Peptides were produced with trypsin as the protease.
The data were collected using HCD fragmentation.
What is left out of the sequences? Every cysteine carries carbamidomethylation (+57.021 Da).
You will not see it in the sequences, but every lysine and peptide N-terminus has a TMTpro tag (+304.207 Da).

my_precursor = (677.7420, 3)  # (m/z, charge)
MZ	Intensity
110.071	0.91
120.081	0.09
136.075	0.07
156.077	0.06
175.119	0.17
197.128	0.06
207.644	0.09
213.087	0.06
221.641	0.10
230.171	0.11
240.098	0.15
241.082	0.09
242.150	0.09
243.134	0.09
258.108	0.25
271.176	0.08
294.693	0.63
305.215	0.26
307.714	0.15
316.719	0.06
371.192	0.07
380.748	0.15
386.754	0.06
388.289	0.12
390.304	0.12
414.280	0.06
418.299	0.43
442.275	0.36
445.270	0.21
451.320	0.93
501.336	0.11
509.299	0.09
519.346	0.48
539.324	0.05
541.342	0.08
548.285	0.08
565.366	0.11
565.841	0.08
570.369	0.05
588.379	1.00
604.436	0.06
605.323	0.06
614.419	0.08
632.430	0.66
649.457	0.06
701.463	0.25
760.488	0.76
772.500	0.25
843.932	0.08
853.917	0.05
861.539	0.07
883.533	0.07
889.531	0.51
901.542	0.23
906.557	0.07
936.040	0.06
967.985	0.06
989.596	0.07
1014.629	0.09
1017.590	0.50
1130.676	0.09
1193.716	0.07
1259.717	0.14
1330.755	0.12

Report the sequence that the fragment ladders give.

Precursor at m/z 677.7420 and 3+, hence neutral mass 2030.204 Da.

y ions, from the C-terminus, starting at water plus a proton (19.018):
y1 451.320: +432.302 = K(+304.21)
y2 588.379: +137.059 = H
y3 701.463: +113.084 = L/I
y4 772.500: +71.037 = A
y5 901.542: +129.042 = E
y6 1014.629: +113.087 = L/I
End of the y ladder to MH+: 1016.58 = an unassigned stretch

The b series is read from the N-terminus and starts from a proton (1.007):
b1 418.299: +417.292 = L/I with the terminal +304.21
b2 519.346: +101.047 = T
b3 632.430: +113.084 = L/I
b4 760.488: +128.058 = Q
b5 889.531: +129.043 = E
b6 1017.590: +128.059 = Q
b7 1130.676: +113.086 = L/I
b8 1259.717: +129.041 = E
b9 1330.755: +71.038 = A
From the last b ion to the whole peptide (MH+ - H2O): 682.45 = an unassigned stretch

The peptide that matches is ITLQEQIEAIHK, with a calculated mass of 2030.202 Da. Caveat: nothing in these steps tells L from I.

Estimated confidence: 0.99
Peak identities: 110.071 imm H, 240.098 internal QE-H2O, 242.150 internal LQ, 243.134 internal IE, 258.108 internal QE, 294.693 y2 2+, 305.215 tag ion, 371.192 internal LQE, 386.754 y4 2+, 390.304 a1, 418.299 b1, 442.275 y5-H2O 2+, 451.320 y1, 501.336 b2-H2O, 519.346 b2, 570.369 y2-H2O, 588.379 y2, 604.436 a3, 614.419 b3-H2O, 632.430 b3, 701.463 y3, 760.488 b4, 772.500 y4, 861.539 a5, 883.533 y5-H2O, 889.531 b5, 901.542 y5, 989.596 a6, 1014.629 y6, 1017.590 b6, 1130.676 b7, 1259.717 b8, 1330.755 b9